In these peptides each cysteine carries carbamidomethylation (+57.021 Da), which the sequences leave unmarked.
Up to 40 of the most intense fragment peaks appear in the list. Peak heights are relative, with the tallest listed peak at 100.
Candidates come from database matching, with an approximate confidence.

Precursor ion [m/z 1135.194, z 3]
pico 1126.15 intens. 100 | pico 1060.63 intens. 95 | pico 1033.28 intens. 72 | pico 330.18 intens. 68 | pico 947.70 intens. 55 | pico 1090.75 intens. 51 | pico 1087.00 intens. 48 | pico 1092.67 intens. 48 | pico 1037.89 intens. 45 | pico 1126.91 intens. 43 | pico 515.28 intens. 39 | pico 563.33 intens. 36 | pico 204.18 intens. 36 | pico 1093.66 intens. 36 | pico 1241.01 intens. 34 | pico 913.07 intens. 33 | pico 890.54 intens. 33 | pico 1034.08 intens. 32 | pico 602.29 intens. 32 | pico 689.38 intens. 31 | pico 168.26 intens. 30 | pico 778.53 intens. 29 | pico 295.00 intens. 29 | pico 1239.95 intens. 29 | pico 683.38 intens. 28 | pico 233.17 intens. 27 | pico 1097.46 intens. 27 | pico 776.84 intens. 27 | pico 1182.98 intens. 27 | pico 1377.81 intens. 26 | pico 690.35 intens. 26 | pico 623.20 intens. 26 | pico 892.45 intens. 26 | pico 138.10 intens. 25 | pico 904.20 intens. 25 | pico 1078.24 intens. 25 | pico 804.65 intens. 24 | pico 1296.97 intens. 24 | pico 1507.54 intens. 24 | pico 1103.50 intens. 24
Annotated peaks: none made
Possible peptides: no peptide assigned
Measured neutral mass: 3402.560 Da

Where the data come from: The sample derives from Homo sapiens. Sample details: material: fresh frozen brain tissue; clinical group: glioblastoma multiforme. For these measurements the instrument was Orbitrap Fusion Lumos. The fragment scans are low resolution (about ±0.5 m/z).